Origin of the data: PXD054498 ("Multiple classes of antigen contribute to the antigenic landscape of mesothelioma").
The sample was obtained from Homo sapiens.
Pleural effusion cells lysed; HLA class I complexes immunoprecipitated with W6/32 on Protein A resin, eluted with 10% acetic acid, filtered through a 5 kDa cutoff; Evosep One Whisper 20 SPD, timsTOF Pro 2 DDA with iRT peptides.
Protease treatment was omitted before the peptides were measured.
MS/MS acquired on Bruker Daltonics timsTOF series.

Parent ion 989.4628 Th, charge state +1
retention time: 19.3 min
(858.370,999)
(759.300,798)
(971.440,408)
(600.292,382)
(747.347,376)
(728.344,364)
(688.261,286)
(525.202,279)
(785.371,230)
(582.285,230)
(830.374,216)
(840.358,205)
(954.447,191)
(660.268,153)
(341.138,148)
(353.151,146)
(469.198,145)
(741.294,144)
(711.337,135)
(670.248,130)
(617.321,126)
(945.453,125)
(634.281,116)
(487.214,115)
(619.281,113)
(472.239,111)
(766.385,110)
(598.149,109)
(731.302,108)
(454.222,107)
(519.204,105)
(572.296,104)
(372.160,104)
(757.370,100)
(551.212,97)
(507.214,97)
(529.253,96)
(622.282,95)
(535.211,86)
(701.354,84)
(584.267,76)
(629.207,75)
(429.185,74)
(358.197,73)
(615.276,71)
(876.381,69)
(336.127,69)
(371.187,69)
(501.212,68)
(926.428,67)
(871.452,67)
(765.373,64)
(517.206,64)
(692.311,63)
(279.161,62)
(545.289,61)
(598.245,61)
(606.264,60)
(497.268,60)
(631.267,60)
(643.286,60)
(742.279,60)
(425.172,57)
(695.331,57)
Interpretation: LEQTGAQGW
Assignment confidence: 0.99
Theoretical neutral mass: 988.4614 Da | Error: -5.9 ppm | Bond coverage: 8 of 8 | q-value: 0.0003 | From protein: BLOC-2 complex member HPS6 (HPS6, Q86YV9) | Taxon: Homo sapiens | Order not shown by the fragments: none
Annotated peaks: b3 at 371.187 | y3-H2O at 372.160 | b4-H2O at 454.222 | b4 at 472.239 | y5-NH3 at 501.212 | b5 at 529.253 | a6 at 572.296 | b6-H2O at 582.285 | b6 at 600.292 | y6 at 619.281 | b7-NH3 at 711.337 | b7 at 728.344 | y7 at 747.347 | a8 at 757.370 | b8 at 785.371 | y8-H2O at 858.370 | y8 at 876.381 | prec-H2O at 971.440
Another precursor seems to contribute: SHQGDYAVL, charge 1, m/z 989.47; its peaks: b3 at 353.151 | b5 at 525.202 | b6 at 688.261 | b7 at 759.300 | y7 at 765.373